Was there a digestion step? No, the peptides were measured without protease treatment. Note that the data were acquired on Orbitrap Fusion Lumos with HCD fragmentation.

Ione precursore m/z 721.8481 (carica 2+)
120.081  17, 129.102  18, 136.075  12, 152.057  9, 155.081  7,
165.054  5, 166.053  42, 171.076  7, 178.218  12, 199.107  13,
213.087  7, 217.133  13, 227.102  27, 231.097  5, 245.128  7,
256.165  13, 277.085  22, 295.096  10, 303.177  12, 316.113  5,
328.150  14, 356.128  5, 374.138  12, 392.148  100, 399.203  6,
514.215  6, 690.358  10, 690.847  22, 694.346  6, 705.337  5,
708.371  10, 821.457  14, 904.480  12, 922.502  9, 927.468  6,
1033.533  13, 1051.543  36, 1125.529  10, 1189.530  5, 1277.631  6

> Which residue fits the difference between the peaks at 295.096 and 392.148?
A difference of 97.052 is observed; it matches proline (P), residue mass 97.053.

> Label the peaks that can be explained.
166.053 is y1, 295.096 is y2, 392.148 is y3, 245.128 is b2, 708.371 is b6, 821.457 is b7, 922.502 is b8, 1051.543 is b9, 1277.631 is b11, 231.097 is y2-CH4SO, 277.085 is y2-H2O, 328.150 is y3-CH4SO, 374.138 is y3-H2O, 399.203 is b4-H2O, 690.358 is b6-H2O, 1033.533 is b9-H2O, 217.133 is a2, 199.107 is PT internal, 227.102 is EP internal, 120.081 is imm. F, 136.075 is imm. Y

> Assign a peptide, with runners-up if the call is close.
FPTAKYITEPEM(+15.99)
Match probability: 99%

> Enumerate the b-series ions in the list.
b2, b6, b7, b8, b9 and b11.

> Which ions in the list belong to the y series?
y1, y2 and y3.